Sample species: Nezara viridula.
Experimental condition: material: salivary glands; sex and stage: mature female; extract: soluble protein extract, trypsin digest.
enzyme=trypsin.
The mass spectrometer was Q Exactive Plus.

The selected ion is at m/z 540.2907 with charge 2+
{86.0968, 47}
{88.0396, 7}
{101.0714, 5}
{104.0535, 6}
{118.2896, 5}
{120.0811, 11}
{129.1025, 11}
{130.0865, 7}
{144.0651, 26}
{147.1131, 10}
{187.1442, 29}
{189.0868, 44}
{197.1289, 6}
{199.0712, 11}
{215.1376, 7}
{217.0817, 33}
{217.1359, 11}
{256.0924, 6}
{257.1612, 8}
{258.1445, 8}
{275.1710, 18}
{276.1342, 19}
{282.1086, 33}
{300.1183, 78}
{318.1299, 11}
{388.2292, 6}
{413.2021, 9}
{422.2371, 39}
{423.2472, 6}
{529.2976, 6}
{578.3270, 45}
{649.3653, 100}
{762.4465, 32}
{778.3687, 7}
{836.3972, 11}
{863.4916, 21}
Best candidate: DTTLAGVFQK
Estimated confidence: 99%
Close rivals: -
Modified residues: none
Chemical formula: C48H78N12O16
Calculated monoisotopic mass: 1078.5659 Da
Precursor mass error: +0.9 ppm
Share of listed intensity explained: 84%
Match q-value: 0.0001
Source protein: Uncharacterized protein (NEZAVI_LOCUS11107, A0A9P0HGU5)
Position in protein: 21-30
Observed mass: 1078.567 Da
Order taken from the database: D1-T2, G6-V7
Interpreted peaks: L/I immonium = 86.0968; a1 = 88.0396; Q immonium = 101.0714; F immonium = 120.0811; y1-H2O = 129.1025; y1-NH3 = 130.0865; y1 = 147.1131; internal TL-CO = 187.1442; a2 = 189.0868; internal TL-H2O = 197.1289; b2-H2O = 199.0712; internal TL = 215.1376; b2 = 217.0817; y2-H2O = 257.1612; y2-NH3 = 258.1445; y2 = 275.1710; internal FQ = 276.1342; b3-H2O = 300.1183; b3 = 318.1299; b4-H2O = 413.2021; y3 = 422.2371; y8-H2O 2+ = 423.2472; y5 = 578.3270; y6 = 649.3653; y7 = 762.4465; y8 = 863.4916